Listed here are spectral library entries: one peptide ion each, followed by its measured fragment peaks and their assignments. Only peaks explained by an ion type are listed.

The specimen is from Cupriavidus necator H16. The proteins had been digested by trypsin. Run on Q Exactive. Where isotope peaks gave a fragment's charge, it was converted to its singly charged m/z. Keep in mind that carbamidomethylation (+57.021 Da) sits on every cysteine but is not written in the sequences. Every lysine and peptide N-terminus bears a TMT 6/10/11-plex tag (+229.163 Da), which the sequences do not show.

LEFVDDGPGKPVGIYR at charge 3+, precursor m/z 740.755
102.056,66 = imm(E)
112.088,32 = imm(R-NH3)
120.082,108 = imm(F)
136.076,109 = imm(Y)
158.093,51 = y1-NH3
175.120,204 = y1
230.171,528 = whole tag
315.261,53 = a1
343.256,85 = b1
472.298,114 = b2
619.364,72 = b3
704.412,106 = y6
833.465,90 = b5
948.489,201 = b6
1005.511,38 = b7
1215.745,47 = y9
1272.766,632 = y10
1387.791,126 = y11
1516.841,70 = b10
1769.989,63 = b13
2220.249,999 = parent
Confidence: almost certain

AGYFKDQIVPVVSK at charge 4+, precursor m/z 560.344
120.082,151 = imm(F)
136.076,44 = imm(Y)
169.134,232 = int. VP-CO
197.129,159 = int. VP
230.171,195 = whole tag
244.094,24 = int. DQ
301.209,24 = b1
358.231,45 = b2
376.277,131 = y1
463.309,304 = y2
473.293,27 = int. KD
521.293,127 = b3
562.378,327 = y3
601.353,24 = int. KDQ
661.446,73 = y4
758.499,418 = y5
997.627,27 = a5
1025.621,273 = b5
1140.649,700 = b6
1240.711,183 = a7
1268.707,999 = b7
1353.796,287 = a8
1381.791,387 = b8
1480.858,141 = b9
Confidence: almost certain

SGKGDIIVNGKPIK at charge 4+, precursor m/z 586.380
230.171,229 = whole tag
376.277,134 = y1
489.361,40 = y2
903.533,323 = b5
1000.696,28 = y5
1016.617,70 = b6
1101.706,32 = a7
1114.740,37 = y6
1129.701,98 = b7
1213.805,45 = y7
1228.770,32 = b8
1326.888,23 = y8
1342.811,23 = b9
1439.975,71 = y9
2026.300,20 = y13
2342.498,999 = parent
Confidence: almost certain

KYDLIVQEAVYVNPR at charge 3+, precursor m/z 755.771
136.077,76 = imm(Y)
175.120,98 = y1
230.172,173 = whole tag
255.147,89 = y2-NH3
272.173,71 = y2
369.190,48 = y3-NH3
648.348,92 = y5
747.417,76 = y6
818.454,135 = y7
865.523,999 = b3
947.497,117 = y8
950.613,45 = a4
978.607,433 = b4
1058.533,45 = y9-NH3
1063.696,180 = a5
1075.556,145 = y9
1091.691,432 = b5
1174.625,120 = y10
1190.759,193 = b6
1318.819,107 = b7
1400.796,46 = y12
1447.860,128 = b8
1518.900,106 = b9
2265.312,215 = parent
Confidence: almost certain